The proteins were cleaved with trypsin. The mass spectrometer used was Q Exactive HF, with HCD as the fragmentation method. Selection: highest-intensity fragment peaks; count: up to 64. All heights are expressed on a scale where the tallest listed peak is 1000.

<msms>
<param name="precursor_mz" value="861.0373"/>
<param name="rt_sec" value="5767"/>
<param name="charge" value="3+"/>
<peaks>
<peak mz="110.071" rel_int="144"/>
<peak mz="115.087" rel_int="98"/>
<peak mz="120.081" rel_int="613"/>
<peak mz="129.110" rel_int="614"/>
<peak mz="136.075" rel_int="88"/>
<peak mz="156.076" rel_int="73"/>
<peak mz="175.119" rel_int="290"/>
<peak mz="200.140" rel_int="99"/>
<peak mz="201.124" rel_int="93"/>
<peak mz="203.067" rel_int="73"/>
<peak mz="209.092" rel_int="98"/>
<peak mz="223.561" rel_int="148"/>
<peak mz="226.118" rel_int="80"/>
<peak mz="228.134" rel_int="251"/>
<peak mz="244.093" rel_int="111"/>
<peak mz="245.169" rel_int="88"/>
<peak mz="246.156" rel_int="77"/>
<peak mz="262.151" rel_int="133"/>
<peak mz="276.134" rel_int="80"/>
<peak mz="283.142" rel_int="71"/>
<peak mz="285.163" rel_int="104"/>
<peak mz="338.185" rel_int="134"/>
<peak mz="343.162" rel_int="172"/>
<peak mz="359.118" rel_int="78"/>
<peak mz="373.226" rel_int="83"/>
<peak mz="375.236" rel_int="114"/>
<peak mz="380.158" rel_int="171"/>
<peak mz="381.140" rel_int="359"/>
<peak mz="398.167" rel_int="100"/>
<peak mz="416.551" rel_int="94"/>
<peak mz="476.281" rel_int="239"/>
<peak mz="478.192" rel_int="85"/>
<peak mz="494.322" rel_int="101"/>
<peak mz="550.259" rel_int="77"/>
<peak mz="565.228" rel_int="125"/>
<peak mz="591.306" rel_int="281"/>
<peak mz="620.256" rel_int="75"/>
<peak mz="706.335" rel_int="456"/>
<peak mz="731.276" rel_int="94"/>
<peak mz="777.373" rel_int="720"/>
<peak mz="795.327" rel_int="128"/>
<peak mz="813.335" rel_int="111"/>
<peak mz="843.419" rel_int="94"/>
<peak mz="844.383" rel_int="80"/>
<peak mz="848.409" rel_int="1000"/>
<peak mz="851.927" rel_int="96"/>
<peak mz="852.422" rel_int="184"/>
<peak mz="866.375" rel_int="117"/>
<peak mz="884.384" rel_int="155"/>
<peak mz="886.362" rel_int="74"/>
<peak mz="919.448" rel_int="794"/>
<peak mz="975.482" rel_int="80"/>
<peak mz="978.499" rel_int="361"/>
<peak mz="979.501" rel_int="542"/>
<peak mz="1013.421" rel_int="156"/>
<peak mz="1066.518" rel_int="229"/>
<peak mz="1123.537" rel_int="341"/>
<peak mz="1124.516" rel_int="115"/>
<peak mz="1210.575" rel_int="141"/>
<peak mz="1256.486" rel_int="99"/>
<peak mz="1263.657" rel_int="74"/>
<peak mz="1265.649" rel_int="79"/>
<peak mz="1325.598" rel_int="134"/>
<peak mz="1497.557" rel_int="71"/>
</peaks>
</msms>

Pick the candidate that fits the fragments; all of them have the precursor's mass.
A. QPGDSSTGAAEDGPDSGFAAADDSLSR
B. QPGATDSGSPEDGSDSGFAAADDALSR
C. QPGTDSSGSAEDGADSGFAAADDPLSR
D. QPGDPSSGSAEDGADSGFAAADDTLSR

D. Matches among the b and y ions: 6 for A, 5 for B, 5 for C and 20 for D.

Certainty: 99%
Labelled peaks:
  120.081 imm F
  175.119 y1
  201.124 internal LS
  203.067 internal DS
  209.092 b2-NH3
  226.118 b2
  244.093 internal DGA
  262.151 y2
  276.134 internal GFA
  283.142 b3
  359.118 internal DGAD
  375.236 y3
  380.158 b4-H2O
  381.140 b4-NH3
  398.167 b4
  476.281 y4
  478.192 b5-NH3
  565.228 b6-NH3
  591.306 y5
  706.335 y6
  777.373 y7
  795.327 b9-H2O
  813.335 b9
  848.409 y8
  866.375 b10-H2O
  884.384 b10
  919.448 y9
  1013.421 b11
  1066.518 y10
  1123.537 y11
  1210.575 y12
  1256.486 b14
  1325.598 y13
  1497.557 b17-H2O